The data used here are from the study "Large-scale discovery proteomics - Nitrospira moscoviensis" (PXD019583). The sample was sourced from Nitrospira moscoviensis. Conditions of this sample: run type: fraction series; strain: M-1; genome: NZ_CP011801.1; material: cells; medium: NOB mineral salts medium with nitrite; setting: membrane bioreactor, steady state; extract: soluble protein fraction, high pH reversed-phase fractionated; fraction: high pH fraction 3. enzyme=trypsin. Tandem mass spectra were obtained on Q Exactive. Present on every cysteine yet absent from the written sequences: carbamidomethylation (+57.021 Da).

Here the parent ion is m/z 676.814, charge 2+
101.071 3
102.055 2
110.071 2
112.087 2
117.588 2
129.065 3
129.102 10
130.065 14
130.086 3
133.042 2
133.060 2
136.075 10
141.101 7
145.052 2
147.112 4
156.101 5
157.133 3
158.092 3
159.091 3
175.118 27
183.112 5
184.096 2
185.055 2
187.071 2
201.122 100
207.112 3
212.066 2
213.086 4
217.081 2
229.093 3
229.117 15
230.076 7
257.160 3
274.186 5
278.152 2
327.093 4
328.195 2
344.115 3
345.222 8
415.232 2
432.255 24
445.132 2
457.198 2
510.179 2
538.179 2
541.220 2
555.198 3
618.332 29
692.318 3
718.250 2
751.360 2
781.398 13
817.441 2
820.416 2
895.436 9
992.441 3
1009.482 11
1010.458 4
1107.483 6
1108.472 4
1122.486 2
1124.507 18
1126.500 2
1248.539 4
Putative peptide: DIDNNYWSAVR - 99%
Modifications: none | Molecular formula: C59H85N17O20 | Calculated mass: 1351.6157 Da | Cleavages seen: 9 of 10 | Protein match: Citrate synthase (gltA, A0A0K2GD35) | Neutral mass: 1351.613 Da
Fragment matches:
101.071 3 ?
102.055 2 ?
110.071 2 ?
112.087 2 imm(R-NH3)
117.588 2 ?
129.065 3 ?
129.102 10 ?
130.065 14 ?
130.086 3 ?
133.042 2 ?
133.060 2 ?
136.075 10 imm(Y)
141.101 7 ?
145.052 2 ?
147.112 4 ?
156.101 5 ?
157.133 3 ?
158.092 3 y1-NH3
159.091 3 imm(W)
175.118 27 y1
183.112 5 ?
184.096 2 ?
185.055 2 ?
187.071 2 ?
201.122 100 a2
207.112 3 ?
212.066 2 ?
213.086 4 ?
217.081 2 ?
229.093 3 int NN
229.117 15 b2
230.076 7 int DN
257.160 3 y2-NH3
274.186 5 y2
278.152 2 ?
327.093 4 ?
328.195 2 y3-NH3
344.115 3 ?
345.222 8 y3
415.232 2 y4-NH3
432.255 24 y4
445.132 2 ?
457.198 2 ?
510.179 2 ?
538.179 2 ?
541.220 2 ?
555.198 3 b5-NH3
618.332 29 y5
692.318 3 ?
718.250 2 ?
751.360 2 ?
781.398 13 y6
817.441 2 ?
820.416 2 ?
895.436 9 y7
992.441 3 ?
1009.482 11 y8
1010.458 4 ?
1107.483 6 y9-NH3
1108.472 4 ?
1122.486 2 ?
1124.507 18 y9
1126.500 2 ?
1248.539 4 ?